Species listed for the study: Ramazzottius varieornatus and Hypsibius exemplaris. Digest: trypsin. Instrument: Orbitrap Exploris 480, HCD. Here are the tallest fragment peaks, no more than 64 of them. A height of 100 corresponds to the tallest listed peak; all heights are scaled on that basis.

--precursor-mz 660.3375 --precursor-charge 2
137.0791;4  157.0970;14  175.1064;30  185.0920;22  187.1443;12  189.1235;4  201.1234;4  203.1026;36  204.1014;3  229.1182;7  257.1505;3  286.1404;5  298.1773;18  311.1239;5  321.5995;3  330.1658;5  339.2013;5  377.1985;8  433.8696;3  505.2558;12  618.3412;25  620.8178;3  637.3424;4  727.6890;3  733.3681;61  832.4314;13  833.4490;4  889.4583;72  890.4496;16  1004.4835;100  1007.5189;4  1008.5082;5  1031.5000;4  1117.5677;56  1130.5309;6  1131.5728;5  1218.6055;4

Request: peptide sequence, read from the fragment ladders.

The precursor sits at m/z 660.3375 with charge 2+, so the neutral mass is 1318.660 Da.

We read the y series from the C-terminus, starting from water plus a proton (19.018):
y(n) 377.1985: +358.1807 = an unassigned stretch
y(n) 505.2558: +128.0573 = Q
y(n) 618.3412: +113.0854 = L/I
y(n) 733.3681: +115.0269 = D
y(n) 832.4314: +99.0633 = V
y(n) 889.4583: +57.0269 = G
y(n) 1004.4835: +115.0252 = D
y(n) 1117.5677: +113.0842 = L/I
y(n) 1218.6055: +101.0378 = T
From the last y ion up to MH+: 101.06 = T

That gives TTLDGVDLQ(358.1807 Da); these steps do not settle the rest. Read L as L or I.

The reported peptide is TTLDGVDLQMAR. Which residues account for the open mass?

358.1807 = MAR (calculated 358.179)
Total: 1318.655 Da calculated, 1318.660 Da from the precursor.

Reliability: near certain
Explained peaks:
1004.48	y9
889.46	y8
733.37	y6
1117.57	y10
203.10	b2
175.11	a2
618.34	y5
185.09	b2-H2O
298.18	b3-H2O
157.10	internal GV
832.43	y7
505.26	y4
377.20	y3
229.12	internal LD
330.17	internal TLD
286.14	internal LDG
201.12	internal LD-CO
1218.61	y11